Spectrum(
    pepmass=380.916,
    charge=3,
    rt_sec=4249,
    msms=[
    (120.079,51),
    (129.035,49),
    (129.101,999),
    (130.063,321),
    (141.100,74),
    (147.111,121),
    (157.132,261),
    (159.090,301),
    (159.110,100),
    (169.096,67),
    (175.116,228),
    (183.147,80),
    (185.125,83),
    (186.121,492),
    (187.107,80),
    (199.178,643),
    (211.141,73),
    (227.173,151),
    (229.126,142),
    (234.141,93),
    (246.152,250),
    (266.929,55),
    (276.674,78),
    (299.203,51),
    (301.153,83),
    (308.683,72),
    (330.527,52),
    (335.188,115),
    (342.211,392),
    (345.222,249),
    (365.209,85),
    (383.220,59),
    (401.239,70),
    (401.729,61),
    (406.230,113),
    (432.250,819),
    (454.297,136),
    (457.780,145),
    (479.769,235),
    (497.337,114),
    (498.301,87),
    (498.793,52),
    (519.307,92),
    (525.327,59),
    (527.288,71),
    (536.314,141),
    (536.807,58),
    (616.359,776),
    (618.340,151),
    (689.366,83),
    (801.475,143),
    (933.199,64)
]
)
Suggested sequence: LLLGKPLATSK (0.99)
Theoretical neutral mass: 1139.7278 Da
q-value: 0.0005
Precursor neutral mass: 1139.726 Da
Order taken from the database: G4-K5, L7-A8
Fragment annotation:
- 147.111: y_1 +K
- 234.141: y_2 +S
- 335.188: y_3 +T
- 519.307: y_5 +LA
- 616.359: y_6 +P
- 308.683: y_6^2
- 801.475: y_8 +GK
- 401.239: y_8^2
- 457.780: y_9^2 +L
- 227.173: b_2 +LL
- 454.297: b_9^2
- 129.101: y_1-H2O
- 199.178: a_2
- 299.203: internal-LGK

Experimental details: Sample conditions: organism: Nicotiana benthamiana. Enzyme: trypsin. MS instrument: Orbitrap Exploris 480 | fragmentation: HCD.